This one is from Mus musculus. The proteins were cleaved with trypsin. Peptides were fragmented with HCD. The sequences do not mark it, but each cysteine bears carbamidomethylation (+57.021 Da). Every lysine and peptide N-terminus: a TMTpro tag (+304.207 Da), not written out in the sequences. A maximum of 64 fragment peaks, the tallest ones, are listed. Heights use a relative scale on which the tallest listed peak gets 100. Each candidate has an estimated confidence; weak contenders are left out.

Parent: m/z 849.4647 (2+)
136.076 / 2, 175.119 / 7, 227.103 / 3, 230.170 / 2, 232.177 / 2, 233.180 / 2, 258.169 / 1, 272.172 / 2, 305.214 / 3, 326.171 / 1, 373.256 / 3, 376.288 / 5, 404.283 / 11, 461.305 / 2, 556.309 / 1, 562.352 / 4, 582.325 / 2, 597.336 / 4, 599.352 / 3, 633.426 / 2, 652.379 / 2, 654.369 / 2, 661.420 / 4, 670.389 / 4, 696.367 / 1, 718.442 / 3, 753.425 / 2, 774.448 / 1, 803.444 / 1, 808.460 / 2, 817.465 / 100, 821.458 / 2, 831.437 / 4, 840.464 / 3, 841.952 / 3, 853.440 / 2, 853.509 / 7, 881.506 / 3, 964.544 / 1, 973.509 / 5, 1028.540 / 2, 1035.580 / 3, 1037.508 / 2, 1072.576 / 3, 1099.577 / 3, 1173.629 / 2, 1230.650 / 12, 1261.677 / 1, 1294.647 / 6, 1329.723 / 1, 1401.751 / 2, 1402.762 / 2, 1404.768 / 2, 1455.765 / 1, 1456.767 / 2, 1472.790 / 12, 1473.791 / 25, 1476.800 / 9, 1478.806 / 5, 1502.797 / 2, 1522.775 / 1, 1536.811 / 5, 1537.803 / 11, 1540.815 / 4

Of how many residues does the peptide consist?
13 amino acid residues.

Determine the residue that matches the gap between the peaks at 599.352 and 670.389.
The residue mass of alanine (A) is 71.037, which matches the gap of 71.037.

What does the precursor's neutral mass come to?
That works out to 1696.915 Da: (m/z − 1.00728) × 2.

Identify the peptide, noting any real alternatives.
  VGTVGYM[Oxidation]APEVVR | 0.99

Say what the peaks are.
175.119: y1 | 373.256: y3 | 599.352: y5 | 670.389: y6 | 1037.508: y9 | 1294.647: y12 | 404.283: b1 | 461.305: b2 | 562.352: b3 | 661.420: b4 | 718.442: b5 | 881.506: b6 | 1028.540: b7 | 1099.577: b8 | 582.325: y5-NH3 | 652.379: y6-H2O | 753.425: y7-CH4SO | 973.509: y9-CH4SO | 1072.576: y10-CH4SO | 1173.629: y11-CH4SO | 1230.650: y12-CH4SO | 964.544: b7-CH4SO | 1035.580: b8-CH4SO | 1261.677: b10-CH4SO | 376.288: a1 | 633.426: a4 | 853.509: a6 | 817.465: precursor-CH4SO^2 | 840.464: precursor-H2O^2 | 326.171: int. PEV | 136.076: Y immonium | 305.214: whole tag

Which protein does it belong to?
G protein-coupled receptor kinase 6 (Grk6, O70293), residues 346 to 358.

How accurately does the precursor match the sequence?
The m/z should be 849.4644 in theory, so the error is +0.3 ppm.